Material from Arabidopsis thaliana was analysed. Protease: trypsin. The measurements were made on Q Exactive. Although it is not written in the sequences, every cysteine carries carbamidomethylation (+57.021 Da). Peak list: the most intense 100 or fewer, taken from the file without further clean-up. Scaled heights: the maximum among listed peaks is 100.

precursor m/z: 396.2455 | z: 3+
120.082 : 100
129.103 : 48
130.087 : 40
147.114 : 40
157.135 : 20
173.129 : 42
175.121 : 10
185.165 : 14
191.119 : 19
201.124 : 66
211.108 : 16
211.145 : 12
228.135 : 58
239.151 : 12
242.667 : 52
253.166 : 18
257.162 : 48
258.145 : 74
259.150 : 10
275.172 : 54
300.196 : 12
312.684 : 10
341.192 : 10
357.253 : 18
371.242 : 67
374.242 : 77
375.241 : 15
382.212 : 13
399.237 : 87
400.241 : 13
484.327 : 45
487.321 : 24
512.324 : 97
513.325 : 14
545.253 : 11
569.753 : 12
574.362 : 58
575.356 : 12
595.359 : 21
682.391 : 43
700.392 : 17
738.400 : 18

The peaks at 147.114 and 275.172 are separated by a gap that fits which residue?
The spacing comes out at 128.058. That corresponds to glutamine (Q), residue mass 128.059.

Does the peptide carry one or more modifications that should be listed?
Nope.

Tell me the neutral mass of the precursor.
1185.715 Da, from (m/z − 1.00728) × 3.

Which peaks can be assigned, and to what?
b4	512.324
b3	399.237
y3	374.242
y2-NH3	258.145
a3	371.242
int SL	201.124
y5	574.362
int VQ	228.135
y2	275.172
y2-H2O	257.162
y1-H2O	129.103
a4	484.327
b6-H2O	682.391
int SL-CO	173.129
y1	147.114
y1-NH3	130.087
y4	487.321
b5-H2O	595.359
b3-H2O^2	191.119
b2-NH3	253.166
b6	700.392
b4 iso1	513.325
b3-NH3	382.212
b3 iso1	400.241
int SLV	300.196
y2-NH3 iso1	259.150

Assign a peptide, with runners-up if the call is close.
1. IRELTSLVQK, 0.99

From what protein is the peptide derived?
Small ribosomal subunit protein uS3z (RPS3A, Q9SIP7), residues 66 to 75; it is shared, with other genes numbering 2.

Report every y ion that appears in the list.
y1, y2, y3, y4 and y5.

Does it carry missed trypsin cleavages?
The enzyme failed to cut after R2, giving a count of 1.

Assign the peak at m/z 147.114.
The ion at m/z 147.114 is y1, corresponding to the last residue (K), charge 1+.